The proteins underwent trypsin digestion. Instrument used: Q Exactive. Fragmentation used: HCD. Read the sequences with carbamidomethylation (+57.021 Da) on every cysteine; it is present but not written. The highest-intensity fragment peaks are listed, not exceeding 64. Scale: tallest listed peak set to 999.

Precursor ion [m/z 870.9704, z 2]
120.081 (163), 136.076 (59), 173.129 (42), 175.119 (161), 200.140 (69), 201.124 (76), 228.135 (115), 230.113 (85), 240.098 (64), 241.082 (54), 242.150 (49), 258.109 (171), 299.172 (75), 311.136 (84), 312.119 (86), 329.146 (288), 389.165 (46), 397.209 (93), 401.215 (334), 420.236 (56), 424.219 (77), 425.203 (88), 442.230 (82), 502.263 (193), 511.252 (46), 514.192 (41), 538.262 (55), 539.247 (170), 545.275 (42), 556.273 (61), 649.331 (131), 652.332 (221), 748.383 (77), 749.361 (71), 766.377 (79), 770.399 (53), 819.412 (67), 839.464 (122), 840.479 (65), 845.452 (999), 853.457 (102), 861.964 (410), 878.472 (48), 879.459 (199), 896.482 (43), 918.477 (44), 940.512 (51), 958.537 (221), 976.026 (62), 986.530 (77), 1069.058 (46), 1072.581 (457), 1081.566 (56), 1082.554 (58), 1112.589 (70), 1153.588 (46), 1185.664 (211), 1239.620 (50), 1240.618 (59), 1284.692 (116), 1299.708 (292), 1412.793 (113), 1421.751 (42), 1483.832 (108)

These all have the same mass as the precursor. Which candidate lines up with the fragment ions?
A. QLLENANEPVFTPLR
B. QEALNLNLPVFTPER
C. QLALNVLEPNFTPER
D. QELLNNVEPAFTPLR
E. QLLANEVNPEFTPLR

B. Matched b and y fragment ions: 4 for A, 16 for B, 5 for C, 3 for D and 3 for E.

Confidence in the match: firm
Peak assignments: 175.119 is y1 +R | 401.215 is y3 +PE | 502.263 is y4 +T | 649.331 is y5 +F | 845.452 is y7 +PV | 958.537 is y8 +L | 1072.581 is y9 +N | 1185.664 is y10 +L | 1299.708 is y11 +N | 1412.793 is y12 +L | 1483.832 is y13 +A | 258.109 is b2 +QE | 329.146 is b3 +A | 442.230 is b4 +L | 556.273 is b5 +N | 896.482 is b8 +LNL | 240.098 is b2-H2O | 241.082 is b2-NH3 | 311.136 is b3-H2O | 312.119 is b3-NH3 | 424.219 is b4-H2O | 425.203 is b4-NH3 | 538.262 is b5-H2O | 539.247 is b5-NH3 | 652.332 is b6-NH3 | 766.377 is b7-NH3 | 878.472 is b8-H2O | 879.459 is b8-NH3 | 230.113 is a2 | 861.964 is p-H2O++ | 200.140 is internal LN-CO | 228.135 is internal LN | 299.172 is internal ALN | 120.081 is immonium F